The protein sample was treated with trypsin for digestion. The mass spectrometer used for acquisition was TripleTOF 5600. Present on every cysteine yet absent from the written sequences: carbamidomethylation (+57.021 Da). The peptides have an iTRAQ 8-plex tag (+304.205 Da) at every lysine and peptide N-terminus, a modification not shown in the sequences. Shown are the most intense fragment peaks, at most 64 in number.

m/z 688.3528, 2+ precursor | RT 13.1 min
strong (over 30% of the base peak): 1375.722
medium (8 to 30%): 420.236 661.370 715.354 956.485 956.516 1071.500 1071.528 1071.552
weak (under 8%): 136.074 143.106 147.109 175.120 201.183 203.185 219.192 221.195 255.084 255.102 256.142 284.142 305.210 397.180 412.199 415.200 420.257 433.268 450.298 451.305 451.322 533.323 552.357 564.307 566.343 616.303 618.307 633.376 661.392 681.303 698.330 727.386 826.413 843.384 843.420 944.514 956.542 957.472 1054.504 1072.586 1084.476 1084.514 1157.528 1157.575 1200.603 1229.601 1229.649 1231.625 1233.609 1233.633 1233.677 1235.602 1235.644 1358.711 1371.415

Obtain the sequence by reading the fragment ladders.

A precursor at m/z 688.3528 with charge 2+ means a neutral mass of 1374.691 Da.

y series, C-terminal residue first, counted from water plus a proton (19.018):
y1 175.120: +156.102 = R
y? 618.307: +443.187 = a gap (residues unknown)
y? 715.354: +97.047 = P
y? 843.420: +128.066 = Q
y? 956.485: +113.065 = L/I
From the last y ion to the intact peptide (MH+): 419.21 = D with the terminal +304.21

b ladder, read from the N-terminal end, beginning with a proton (1.007):
b1 420.236: +419.229 = D with the terminal +304.21
b2 533.323: +113.087 = L/I
b3 661.392: +128.069 = Q
b5 944.514: +283.122 = a gap consistent with P + W
b6 1072.586: +128.072 = Q
Last b ion to whole peptide (MH+, less water): 285.10 = a gap (residues unknown)

Given the precursor mass, the b ion at 944.514 and the y ion at 618.307 break bonds that are 186.12 apart: W
Given the precursor mass, the b ion at 1072.586 and the y ion at 175.120 break bonds that are 129.00 apart: E

Peptide matched to the spectrum: DIQPWQER, computed mass 1374.720 Da. The mass differences alone cannot distinguish L from I.

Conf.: very high, 99%
Peak labels: y1 (175.12) | int QPW (412.20) | y3-NH3 (415.20) | b1 (420.24) | b2 (533.32) | y4 (618.31) | a3 (633.38) | b3 (661.39) | y5-NH3 (698.33) | y5 (715.35) | y6 (843.42) | b5 (944.51) | y7 (956.49) | b6 (1072.59)